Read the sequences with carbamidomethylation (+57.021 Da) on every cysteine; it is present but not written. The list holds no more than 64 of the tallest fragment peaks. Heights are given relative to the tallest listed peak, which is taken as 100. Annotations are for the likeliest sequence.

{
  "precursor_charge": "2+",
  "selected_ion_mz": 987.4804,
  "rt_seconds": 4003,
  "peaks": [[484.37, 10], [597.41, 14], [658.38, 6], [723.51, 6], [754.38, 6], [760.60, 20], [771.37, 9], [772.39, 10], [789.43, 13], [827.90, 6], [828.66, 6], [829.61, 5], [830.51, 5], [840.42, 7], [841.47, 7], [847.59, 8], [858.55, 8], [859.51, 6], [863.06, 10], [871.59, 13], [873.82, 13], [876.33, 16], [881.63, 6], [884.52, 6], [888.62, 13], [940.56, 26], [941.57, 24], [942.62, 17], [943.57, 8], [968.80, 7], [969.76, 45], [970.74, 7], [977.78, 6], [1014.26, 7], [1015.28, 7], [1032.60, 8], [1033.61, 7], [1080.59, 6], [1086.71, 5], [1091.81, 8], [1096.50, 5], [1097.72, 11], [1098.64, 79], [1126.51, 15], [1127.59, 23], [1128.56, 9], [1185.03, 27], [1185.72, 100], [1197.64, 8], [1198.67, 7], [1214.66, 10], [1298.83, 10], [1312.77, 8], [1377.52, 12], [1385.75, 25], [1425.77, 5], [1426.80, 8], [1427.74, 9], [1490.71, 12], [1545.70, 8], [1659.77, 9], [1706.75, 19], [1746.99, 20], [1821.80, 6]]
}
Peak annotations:
484.37 y4
597.41 y5
760.60 y6
888.62 y7
1098.64 y9
1185.72 y10
1298.83 y11
1385.75 y12
1545.70 y13
1659.77 y14
1746.99 y15
789.43 b7
876.33 b8
1086.71 b10
1214.66 b11
1377.52 b12
1490.71 b13
1706.75 b15
1821.80 b16
871.59 y7-NH3
1080.59 y9-H2O
658.38 b6-H2O
771.37 b7-H2O
772.39 b7-NH3
858.55 b8-H2O
1197.64 b11-NH3
1198.67 b11-NH3 M+1
Best match: VQSNCSLSPIQYLTDDK[+6.0201] (prob. 99%)
Calculated mass: 1972.9507 Da | Intensity explained: 54% | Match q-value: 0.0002 | Protein: von Willebrand factor A domain-containing protein 5A (Vwa5a, Q99KC8) | Location: 195-211 | Protein's organism: Mus musculus | Observed mass: 1972.946 Da

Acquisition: The material is from Mus musculus. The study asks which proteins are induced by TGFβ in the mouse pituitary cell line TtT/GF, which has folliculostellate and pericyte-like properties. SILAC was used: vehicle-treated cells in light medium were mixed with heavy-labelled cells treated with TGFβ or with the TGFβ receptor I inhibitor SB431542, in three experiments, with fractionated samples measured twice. Sample conditions: strain: TtT/GF; material: cultured cells; silac mix: vehicle (light) and SB431542 TGFβ receptor I inhibitor (heavy); fraction: fraction 4. Protease used: trypsin. The instrument in this experiment was LTQ Orbitrap. The fragment scans are low resolution (about ±0.5 m/z).